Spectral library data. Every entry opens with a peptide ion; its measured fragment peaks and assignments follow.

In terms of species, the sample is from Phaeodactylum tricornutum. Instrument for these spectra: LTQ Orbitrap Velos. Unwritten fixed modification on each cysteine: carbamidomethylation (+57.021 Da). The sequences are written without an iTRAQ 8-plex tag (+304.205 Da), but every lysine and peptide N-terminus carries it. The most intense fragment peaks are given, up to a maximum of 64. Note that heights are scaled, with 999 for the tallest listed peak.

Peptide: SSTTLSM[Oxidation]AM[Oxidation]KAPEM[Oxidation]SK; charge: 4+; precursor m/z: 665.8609
141.102 , 238; 147.107 , 125; 157.096 , 106; 159.104 , 95; 161.110 , 126;
162.114 , 136; 163.111 , 92; 199.108 , 121 [internal PE-CO]; 201.183 , 583; 219.193 , 702;
227.103 , 135 [internal PE]; 305.213 , 266 [tag ion]; 323.178 , 118; 326.194 , 113; 332.184 , 296;
341.190 , 125; 374.136 , 115 [internal PEM[Oxidation]]; 388.286 , 154; 388.726 , 108; 424.243 , 125 [y5-CH4SO++];
432.242 , 274; 441.246 , 122; 451.318 , 214 [y1]; 456.244 , 717 [y5++]; 491.760 , 127 [y6++];
505.759 , 267; 538.349 , 399 [y2]; 550.284 , 120; 553.318 , 127; 560.638 , 93;
562.313 , 200 [b3-H2O]; 580.319 , 151 [b3]; 615.884 , 119; 617.857 , 150; 621.382 , 162 [y3-CH4SO];
651.375 , 172 [internal AM[Oxidation]K]; 663.360 , 557 [b4-H2O]; 681.371 , 802 [b4]; 685.385 , 242 [y3]; 707.912 , 180 [y7++];
749.427 , 192 [y8-CH4SO++]; 776.444 , 101 [b5-H2O]; 781.432 , 144 [y8++]; 784.948 , 104 [y9-CH4SO++]; 785.450 , 117 [y9-CH4SO++ 13C];
794.457 , 552 [b5]; 807.951 , 171 [y9-H2O++]; 811.462 , 98; 814.429 , 116 [y4]; 816.949 , 177 [y9++];
829.468 , 90; 839.959 , 96 [b10++]; 843.470 , 225; 847.482 , 531 [y5-CH4SO]; 863.475 , 342 [b6-H2O];
869.978 , 112; 875.468 , 318 [b11++]; 881.485 , 212 [b6]; 901.982 , 215; 911.482 , 999 [y5];
982.516 , 102 [y6]; 1817.431 , 198; 1859.859 , 140; 1961.688 , 255
Estimated probability: 99%

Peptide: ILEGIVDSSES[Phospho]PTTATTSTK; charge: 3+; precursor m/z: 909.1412
141.094 , 68; 143.100 , 65; 145.109 , 82; 159.104 , 63; 171.113 , 63 [internal GI];
181.098 , 63; 201.183 , 201; 203.184 , 78; 205.190 , 70; 219.194 , 202;
221.195 , 117; 223.200 , 63; 250.119 , 92; 305.202 , 87; 305.216 , 75 [tag ion];
361.152 , 64; 365.146 , 74; 418.292 , 434 [b1]; 451.315 , 298 [y1]; 465.302 , 56;
531.379 , 216 [b2]; 552.363 , 266 [y2]; 606.342 , 107 [y9++]; 636.397 , 67; 639.395 , 571 [y3];
640.850 , 115 [y10-H3PO4++]; 660.421 , 289 [b3]; 717.443 , 331 [b4]; 734.406 , 74; 740.442 , 603 [y4];
742.915 , 58; 743.405 , 228; 748.403 , 57; 784.924 , 59; 798.923 , 166;
802.532 , 96 [a5]; 807.929 , 130; 829.526 , 69; 830.527 , 658 [b5]; 840.439 , 256;
841.491 , 999 [y5]; 849.448 , 351; 858.459 , 93; 858.810 , 59; 864.475 , 174;
870.142 , 62; 870.810 , 201; 875.818 , 83; 894.533 , 95; 912.528 , 643 [y6];
929.596 , 489 [b6]; 999.472 , 62; 1013.577 , 471 [y7]; 1037.272 , 60; 1044.623 , 527 [b7];
1114.624 , 193 [y8]; 1131.657 , 267 [b8]; 1200.673 , 107 [b9-H2O]; 1211.683 , 102 [y9]; 1218.692 , 174 [b9];
1347.732 , 119 [b10]; 1416.750 , 476 [b11-H3PO4]; 1859.738 , 60; 1947.486 , 63
Estimated probability: 99%

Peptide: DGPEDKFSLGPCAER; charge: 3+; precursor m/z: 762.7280
136.076 , 78; 141.093 , 88; 145.110 , 93; 147.111 , 93; 160.551 , 91;
162.114 , 81; 175.119 , 215 [y1]; 201.183 , 554; 203.184 , 122; 205.189 , 96;
219.194 , 564; 221.193 , 131; 265.583 , 77; 304.321 , 91; 309.607 , 81;
322.366 , 78; 334.854 , 81; 420.239 , 612 [b1]; 451.314 , 121; 580.356 , 77;
625.844 , 128 [b6++]; 632.284 , 127 [y5]; 657.461 , 94; 664.414 , 110; 689.304 , 357 [y6];
697.234 , 74; 703.353 , 78 [b4]; 710.356 , 82; 720.377 , 100; 725.375 , 107;
729.054 , 89; 734.394 , 166; 734.896 , 355 [y10++]; 757.051 , 149 [parent-NH3+++]; 792.412 , 122 [y11++];
799.436 , 119 [b9++]; 802.389 , 115 [y7]; 818.384 , 203 [b5]; 827.942 , 104 [b10++]; 889.421 , 227 [y8];
933.967 , 533 [y14++]; 982.974 , 105; 990.974 , 93; 991.482 , 999; 1033.487 , 104;
1034.491 , 390; 1057.512 , 101; 1063.027 , 188; 1063.543 , 101; 1064.032 , 212;
1070.525 , 102; 1071.532 , 116; 1072.536 , 170; 1117.596 , 87; 1154.084 , 86;
1306.702 , 77; 1553.910 , 82; 1594.394 , 77; 1640.275 , 85; 1648.762 , 97;
1763.768 , 120; 1817.712 , 236; 1859.920 , 141; 1925.065 , 114
Estimated probability: 99%

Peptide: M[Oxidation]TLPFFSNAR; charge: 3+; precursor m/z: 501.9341
110.071 , 19; 129.102 , 53; 143.100 , 19; 153.106 , 45; 153.111 , 51;
153.735 , 16; 157.098 , 24; 158.081 , 35; 158.093 , 15 [y1-NH3]; 159.103 , 21;
160.088 , 17; 161.111 , 23; 162.094 , 19; 162.114 , 28; 175.119 , 79 [y1];
187.144 , 33; 201.183 , 26; 203.183 , 16; 205.191 , 18; 217.134 , 148 [internal PF-CO];
219.193 , 21; 221.195 , 17; 226.626 , 81; 231.153 , 15; 245.129 , 78 [internal PF];
245.152 , 18; 245.880 , 15; 254.147 , 55; 263.153 , 21; 268.145 , 79;
273.618 , 15; 277.150 , 18; 278.690 , 18; 305.205 , 28; 305.215 , 33 [tag ion];
310.690 , 84; 319.691 , 16; 326.169 , 16; 360.198 , 32 [y3]; 388.247 , 27;
392.195 , 19 [internal PFF]; 418.292 , 14; 419.713 , 65 [y7++]; 420.188 , 18 [internal FSNA]; 430.204 , 15 [y4-NH3];
447.231 , 86 [y4]; 451.316 , 32; 452.244 , 212 [b1]; 471.285 , 37; 479.230 , 19 [internal PFFS];
489.293 , 24 [b2-CH4SO]; 496.457 , 15; 509.265 , 64; 525.299 , 55 [a2]; 535.283 , 116 [b2-H2O];
553.293 , 348 [b2]; 594.299 , 237 [y5]; 602.380 , 19 [b3-CH4SO]; 638.383 , 24 [a3]; 666.377 , 65 [b3];
741.368 , 210 [y6]; 820.410 , 38 [y7-H2O]; 821.396 , 52 [y7-NH3]; 838.421 , 999 [y7]
Estimated probability: 99%